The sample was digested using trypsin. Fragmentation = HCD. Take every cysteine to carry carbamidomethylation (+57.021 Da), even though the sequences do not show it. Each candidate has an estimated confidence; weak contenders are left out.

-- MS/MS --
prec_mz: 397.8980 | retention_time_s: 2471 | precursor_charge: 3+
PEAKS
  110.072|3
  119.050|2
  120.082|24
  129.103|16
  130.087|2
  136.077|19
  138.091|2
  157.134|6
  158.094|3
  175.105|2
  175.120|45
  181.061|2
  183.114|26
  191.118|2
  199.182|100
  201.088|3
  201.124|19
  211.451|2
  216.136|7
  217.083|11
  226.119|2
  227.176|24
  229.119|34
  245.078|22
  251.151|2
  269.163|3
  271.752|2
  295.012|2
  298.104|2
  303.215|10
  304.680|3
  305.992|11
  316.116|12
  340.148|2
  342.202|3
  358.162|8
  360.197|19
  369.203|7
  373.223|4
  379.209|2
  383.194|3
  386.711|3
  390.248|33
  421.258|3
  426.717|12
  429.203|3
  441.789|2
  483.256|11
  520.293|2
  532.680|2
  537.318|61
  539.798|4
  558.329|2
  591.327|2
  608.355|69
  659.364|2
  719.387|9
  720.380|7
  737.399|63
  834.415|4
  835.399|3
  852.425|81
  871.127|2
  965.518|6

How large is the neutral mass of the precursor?
Computed: 1190.672 Da. Method: (m/z − 1.00728) × 3.

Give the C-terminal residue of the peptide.
The residue is arginine (R).

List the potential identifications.
ILLN(deam)EAFSKR [99%]

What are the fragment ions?
120.082 → immonium F
158.094 → y1-17
175.120 → y1
199.182 → a2
201.088 → int(EA)
201.124 → int(LN(deam)-28)
216.136 → int(SK)
217.083 → int(N(deam)E-28)
227.176 → b2
229.119 → int(LN(deam))
245.078 → int(N(deam)E)
269.163 → y4(2+)
298.104 → int(N(deam)EA-18)
303.215 → y2
304.680 → y5(2+)
316.116 → int(N(deam)EA)
342.202 → int(LLN(deam))
358.162 → int(LN(deam)E)
360.197 → y6-18(2+)
369.203 → y6(2+)
373.223 → y3-17
390.248 → y3
426.717 → y7(2+)
429.203 → int(LN(deam)EA)
483.256 → y8(2+)
520.293 → y4-17
537.318 → y4
539.798 → y9(2+)
591.327 → y5-17
608.355 → y5
719.387 → y6-18
737.399 → y6
834.415 → y7-18
835.399 → y7-17
852.425 → y7
965.518 → y8

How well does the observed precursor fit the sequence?
The mass error is +5.2 ppm, as the calculated m/z is 397.8959.